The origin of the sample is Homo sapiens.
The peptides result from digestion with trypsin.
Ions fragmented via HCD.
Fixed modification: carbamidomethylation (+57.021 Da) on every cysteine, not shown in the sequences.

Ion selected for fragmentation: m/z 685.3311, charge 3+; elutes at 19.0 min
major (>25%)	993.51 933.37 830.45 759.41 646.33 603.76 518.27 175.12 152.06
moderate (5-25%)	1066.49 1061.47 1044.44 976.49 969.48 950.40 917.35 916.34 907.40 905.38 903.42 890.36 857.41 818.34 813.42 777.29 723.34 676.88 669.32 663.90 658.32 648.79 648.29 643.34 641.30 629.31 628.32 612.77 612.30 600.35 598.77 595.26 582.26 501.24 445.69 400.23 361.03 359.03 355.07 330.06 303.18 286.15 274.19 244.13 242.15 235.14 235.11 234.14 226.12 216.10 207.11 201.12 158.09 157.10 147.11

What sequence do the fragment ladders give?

The precursor has m/z 685.3311 and charge 3+, which gives a neutral mass of 2052.971 Da.

Beginning at water plus a proton (19.018), read the y ions from the C-terminus:
y1 175.12: +156.10 = R
y2 303.18: +128.06 = Q
y4 518.27: +215.09 = possibly N + T, or Q + S
y5 646.33: +128.06 = Q
y6 759.41: +113.08 = L/I
y7 830.45: +71.04 = A
y8 993.51: +163.06 = Y
Between the last y ion and the whole peptide (MH+): 1060.47 = a gap that this step does not resolve

b ladder, starting at 1.007 for a proton, read from the N-terminus:
b? 157.10: +156.09 = possibly R, or G + V
b? 244.13: +87.03 = S
b? 400.23: +156.10 = R
b? 658.32: +258.09 = tentatively E + E
b? 818.34: +160.02 = C(+57.02)
b? 933.37: +115.03 = D
b? 1061.47: +128.10 = K

That gives <156.09>SR<258.09>CDKYALQ<215.09>QR; these steps do not settle the rest. L stands for leucine or isoleucine, which have the same mass.

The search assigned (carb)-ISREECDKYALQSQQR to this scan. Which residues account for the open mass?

- (carb)-I: calculated 156.090, observed 156.09
- EE: calculated 258.085, observed 258.09
- SQ: calculated 215.091, observed 215.09
Calculated mass 2052.965 Da; observed 2052.971 Da.

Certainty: 0.99
Annotation:
m/z 175.12: y1+
m/z 303.18: y2+
m/z 518.27: y4+
m/z 646.33: y5+
m/z 759.41: y6+
m/z 830.45: y7+
m/z 993.51: y8+
m/z 157.10: b1+
m/z 244.13: b2+
m/z 400.23: b3+
m/z 658.32: b5+
m/z 818.34: b6+
m/z 933.37: b7+
m/z 1061.47: b8+
m/z 612.77: b9++
m/z 648.29: b10++
m/z 158.09: y1-NH3+
m/z 286.15: y2-NH3+
m/z 501.24: y4-NH3+
m/z 628.32: y5-H2O+
m/z 813.42: y7-NH3+
m/z 226.12: b2-H2O+
m/z 1044.44: b8-NH3+
m/z 603.76: b9-H2O++
m/z 905.38: a7+
m/z 207.11: int YA-CO
m/z 216.10: int QS
m/z 235.11: int YA
m/z 242.15: int LQ
m/z 648.79: b10++ iso1